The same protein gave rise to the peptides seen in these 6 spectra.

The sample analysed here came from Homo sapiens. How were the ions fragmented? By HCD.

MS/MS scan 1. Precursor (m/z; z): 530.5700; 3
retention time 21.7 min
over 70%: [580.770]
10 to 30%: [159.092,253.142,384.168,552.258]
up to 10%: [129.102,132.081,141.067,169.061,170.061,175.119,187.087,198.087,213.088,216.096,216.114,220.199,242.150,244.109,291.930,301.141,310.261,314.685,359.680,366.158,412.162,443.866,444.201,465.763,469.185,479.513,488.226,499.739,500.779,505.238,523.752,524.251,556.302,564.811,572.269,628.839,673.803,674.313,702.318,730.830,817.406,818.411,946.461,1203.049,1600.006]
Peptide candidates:
  EGGWGGAQEEERER - confident, 99%
Fragment assignments: 175.119 is y1+ | 359.680 is y5++ | 488.226 is y7++ | 523.752 is y8++ | 552.258 is y9++ | 580.770 is y10++ | 673.803 is y11++ | 702.318 is y12++ | 730.830 is y13++ | 572.269 is y4-NH3+ | 169.061 is b2-H2O+ | 412.162 is b4-H2O+ | 469.185 is b5-H2O+ | 216.096 is a3+ | 216.114 is GW-CO internal | 244.109 is GW internal | 159.092 is immonium W | 524.251 is y8++ isotope

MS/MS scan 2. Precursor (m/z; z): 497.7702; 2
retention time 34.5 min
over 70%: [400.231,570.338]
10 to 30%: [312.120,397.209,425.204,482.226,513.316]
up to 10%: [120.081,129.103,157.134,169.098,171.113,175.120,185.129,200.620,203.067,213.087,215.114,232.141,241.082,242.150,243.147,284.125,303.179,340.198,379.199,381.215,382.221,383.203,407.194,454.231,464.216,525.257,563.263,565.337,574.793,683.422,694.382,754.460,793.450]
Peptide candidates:
  (pyro)-QEALGLPAGR - confident, 99%
Fragment assignments: 175.120 is y1+ | 232.141 is y2+ | 303.179 is y3+ | 400.231 is y4+ | 513.316 is y5+ | 570.338 is y6+ | 683.422 is y7+ | 754.460 is y8+ | 241.082 is b2+ | 312.120 is b3+ | 425.204 is b4+ | 482.226 is b5+ | 215.114 is y2-NH3+ | 382.221 is y4-H2O+ | 383.203 is y4-NH3+ | 407.194 is b4-H2O+ | 464.216 is b5-H2O+ | 213.087 is a2+ | 284.125 is a3+ | 397.209 is a4+ | 454.231 is a5+ | 157.134 is AL-CO internal | 169.098 is PA internal | 171.113 is LG internal | 185.129 is AL internal | 242.150 is ALG internal

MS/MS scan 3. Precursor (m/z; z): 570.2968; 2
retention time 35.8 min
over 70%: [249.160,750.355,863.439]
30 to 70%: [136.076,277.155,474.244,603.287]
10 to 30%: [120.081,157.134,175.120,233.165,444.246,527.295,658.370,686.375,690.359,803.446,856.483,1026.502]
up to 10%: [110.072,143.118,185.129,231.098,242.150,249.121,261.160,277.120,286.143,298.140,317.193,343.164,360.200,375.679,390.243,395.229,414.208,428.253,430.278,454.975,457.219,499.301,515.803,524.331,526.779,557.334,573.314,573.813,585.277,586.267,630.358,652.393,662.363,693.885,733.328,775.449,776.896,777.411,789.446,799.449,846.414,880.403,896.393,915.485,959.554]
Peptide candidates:
  LYLFENGQR - confident, 99%
Fragment assignments: 175.120 is y1+ | 360.200 is y3+ | 474.244 is y4+ | 603.287 is y5+ | 750.355 is y6+ | 375.679 is y6++ | 863.439 is y7+ | 1026.502 is y8+ | 277.155 is b2+ | 390.243 is b3+ | 457.219 is y4-NH3+ | 585.277 is y5-H2O+ | 733.328 is y6-NH3+ | 846.414 is y7-NH3+ | 249.160 is a2+ | 233.165 is LF-CO internal | 261.160 is LF internal | 277.120 is FE internal | 120.081 is immonium F | 136.076 is immonium Y

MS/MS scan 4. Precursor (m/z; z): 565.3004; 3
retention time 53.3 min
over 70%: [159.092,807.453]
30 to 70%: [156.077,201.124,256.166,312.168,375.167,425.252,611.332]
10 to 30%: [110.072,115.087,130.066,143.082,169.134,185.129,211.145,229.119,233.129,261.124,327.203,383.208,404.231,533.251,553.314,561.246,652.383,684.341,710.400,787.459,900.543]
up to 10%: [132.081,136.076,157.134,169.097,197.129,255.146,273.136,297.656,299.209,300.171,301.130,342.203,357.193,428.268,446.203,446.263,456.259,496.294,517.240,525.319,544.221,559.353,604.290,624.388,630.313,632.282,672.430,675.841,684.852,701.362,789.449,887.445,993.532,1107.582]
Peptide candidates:
  AALAPYNWPVWLGVH - confident, 99%
Fragment assignments: 156.077 is y1+ | 255.146 is y2+ | 312.168 is y3+ | 425.252 is y4+ | 611.332 is y5+ | 710.400 is y6+ | 807.453 is y7+ | 404.231 is y7++ | 993.532 is y8+ | 1107.582 is y9+ | 143.082 is b2+ | 256.166 is b3+ | 327.203 is b4+ | 701.362 is b7+ | 887.445 is b8+ | 675.841 is y11-NH3++ | 115.087 is a2+ | 299.209 is a4+ | 157.134 is AL-CO internal | 169.097 is AP internal | 169.134 is PV-CO internal | 185.129 is AL internal | 197.129 is PV internal | 233.129 is PY-CO internal | 261.124 is PY internal | 273.136 is NW-CO internal | 300.171 is WL internal | 301.130 is NW internal | 357.193 is WLG internal | 375.167 is PYN internal | 383.208 is WPV internal | 446.203 is APYN internal | 456.259 is VWLG internal | 496.294 is PVWL internal | 553.314 is PVWLG internal | 561.246 is PYNW internal | 652.383 is PVWLGV internal | 110.072 is immonium H | 136.076 is immonium Y | 159.092 is immonium W

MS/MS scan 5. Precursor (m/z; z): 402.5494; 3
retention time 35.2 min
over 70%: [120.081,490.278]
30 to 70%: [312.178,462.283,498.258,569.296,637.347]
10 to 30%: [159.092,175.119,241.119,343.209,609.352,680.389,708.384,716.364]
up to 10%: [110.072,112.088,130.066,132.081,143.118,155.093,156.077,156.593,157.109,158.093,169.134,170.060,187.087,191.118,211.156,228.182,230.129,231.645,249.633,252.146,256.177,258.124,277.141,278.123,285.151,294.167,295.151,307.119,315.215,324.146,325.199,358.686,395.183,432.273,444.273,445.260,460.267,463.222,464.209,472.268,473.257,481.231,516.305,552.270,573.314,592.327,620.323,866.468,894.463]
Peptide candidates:
  RVSFFAWHR - confident, 99%
Fragment assignments: 175.119 is y1+ | 312.178 is y2+ | 156.593 is y2++ | 498.258 is y3+ | 249.633 is y3++ | 569.296 is y4+ | 285.151 is y4++ | 716.364 is y5+ | 358.686 is y5++ | 256.177 is b2+ | 343.209 is b3+ | 490.278 is b4+ | 637.347 is b5+ | 708.384 is b6+ | 894.463 is b7+ | 157.109 is y1-H2O+ | 158.093 is y1-NH3+ | 294.167 is y2-H2O+ | 295.151 is y2-NH3+ | 481.231 is y3-NH3+ | 241.119 is y3-NH3++ | 552.270 is y4-NH3+ | 325.199 is b3-H2O+ | 472.268 is b4-H2O+ | 473.257 is b4-NH3+ | 620.323 is b5-NH3+ | 228.182 is a2+ | 315.215 is a3+ | 462.283 is a4+ | 609.352 is a5+ | 680.389 is a6+ | 866.468 is a7+ | 230.129 is AW-CO internal | 258.124 is AW internal | 324.146 is WH internal | 395.183 is AWH internal | 110.072 is immonium H | 112.088 is immonium R-NH3 | 120.081 is immonium F | 159.092 is immonium W

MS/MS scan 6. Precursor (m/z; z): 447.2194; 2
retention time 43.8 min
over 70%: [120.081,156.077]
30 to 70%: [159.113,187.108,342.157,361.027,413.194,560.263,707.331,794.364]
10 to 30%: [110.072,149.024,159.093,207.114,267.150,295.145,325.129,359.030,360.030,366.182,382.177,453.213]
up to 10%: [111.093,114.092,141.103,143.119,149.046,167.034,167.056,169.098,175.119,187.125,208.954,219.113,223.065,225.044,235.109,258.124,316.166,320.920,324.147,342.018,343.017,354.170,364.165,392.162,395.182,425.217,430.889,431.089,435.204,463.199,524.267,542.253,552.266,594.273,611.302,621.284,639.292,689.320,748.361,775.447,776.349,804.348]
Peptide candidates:
  VSFFAWH - confident, 99%
Fragment assignments: 156.077 is y1+ | 342.157 is y2+ | 413.194 is y3+ | 560.263 is y4+ | 707.331 is y5+ | 354.170 is y5++ | 794.364 is y6+ | 187.108 is b2+ | 324.147 is y2-H2O+ | 395.182 is y3-H2O+ | 542.253 is y4-H2O+ | 776.349 is y6-H2O+ | 169.098 is b2-H2O+ | 316.166 is b3-H2O+ | 159.113 is a2+ | 207.114 is SF-CO internal | 219.113 is FA internal | 235.109 is SF internal | 258.124 is AW internal | 267.150 is FF-CO internal | 295.145 is FF internal | 364.165 is SFF-H2O internal | 366.182 is FFA internal | 382.177 is SFF internal | 453.213 is SFFA internal | 552.266 is FFAW internal | 110.072 is immonium H | 120.081 is immonium F | 159.093 is immonium W

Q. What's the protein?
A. C-type lectin domain family 11 member A (CLEC11A, Q9Y240).

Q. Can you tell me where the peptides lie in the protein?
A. EGGWGGAQEEERER (30-43), QEALGLPAGR (52-61), AALAPYNWPVWLGVH (229-243), LYLFENGQR (250-258), RVSFFAWHR (258-266), VSFFAWH (259-265).

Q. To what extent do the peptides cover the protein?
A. Sequence coverage: 56/323 residues, 17%.